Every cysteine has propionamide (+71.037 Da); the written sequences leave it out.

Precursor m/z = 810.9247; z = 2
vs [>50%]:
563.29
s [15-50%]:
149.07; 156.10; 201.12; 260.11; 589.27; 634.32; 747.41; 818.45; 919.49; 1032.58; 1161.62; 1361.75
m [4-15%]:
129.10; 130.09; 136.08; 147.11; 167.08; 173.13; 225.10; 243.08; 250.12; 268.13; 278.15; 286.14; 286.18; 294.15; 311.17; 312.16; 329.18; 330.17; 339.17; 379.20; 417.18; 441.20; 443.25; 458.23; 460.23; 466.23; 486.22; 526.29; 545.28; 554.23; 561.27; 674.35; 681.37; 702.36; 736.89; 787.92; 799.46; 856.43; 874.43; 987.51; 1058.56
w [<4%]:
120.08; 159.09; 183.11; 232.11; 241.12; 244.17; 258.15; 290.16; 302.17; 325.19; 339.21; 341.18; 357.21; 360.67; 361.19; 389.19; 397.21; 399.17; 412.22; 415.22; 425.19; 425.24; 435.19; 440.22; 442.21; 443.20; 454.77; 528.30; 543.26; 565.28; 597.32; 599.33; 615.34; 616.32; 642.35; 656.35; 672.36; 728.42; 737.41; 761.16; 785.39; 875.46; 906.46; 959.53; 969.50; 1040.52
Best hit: MQK(lac)EITALAPSTMK, probability 75%
Peak annotations: 563.29: y5 | 919.49: y9 | 634.32: y6 | 589.27: b4 | 1032.58: y10 | 1161.62: y11 | 260.11: b2 | 818.45: y8 | 747.41: y7 | 1361.75: y12 | 129.10: y1-18 | 681.37: y12^2+ | 278.15: y2 | 147.11: y1 | 268.13: internal PST-18 | 330.17: internal K(lac)E | 458.23: internal QK(lac)E | 702.36: b5 | 243.08: b2-17 | 379.20: y3 | 460.23: b3 | 545.28: y5-18 | 736.89: y13-17^2+ | 417.18: internal PSTM | 874.43: b7 | 286.18: internal ITA | 561.27: a4 | 674.35: a5 | 312.16: internal K(lac)E-18 | 466.23: y4 | 1058.56: b9 | 286.14: internal PST | 329.18: internal QK(lac) | 856.43: b7-18 | 443.25: internal K(lac)EI | 130.09: y1-17 | 987.51: b8 | 616.32: y6-18 | 442.21: b3-18 | 232.11: a2 | 357.21: internal TALA | 785.39: b6-18 | 425.24: internal K(lac)EI-18 | 440.22: internal QK(lac)E-18 | 302.17: internal K(lac)E-28 | 969.50: b8-18 | 415.22: internal EITA | 361.19: y3-18 | 443.20: b3-17

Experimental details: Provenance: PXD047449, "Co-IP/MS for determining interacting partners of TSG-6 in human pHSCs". The sample originates from Homo sapiens. Sample conditions: material: primary hepatic stellate cells; treatment: vehicle (PBS); time: 1 h; extract: anti-His tag co-immunoprecipitation. Enzyme used for proteolysis: trypsin. Instrument used: Orbitrap Fusion. Fragmentation used: HCD.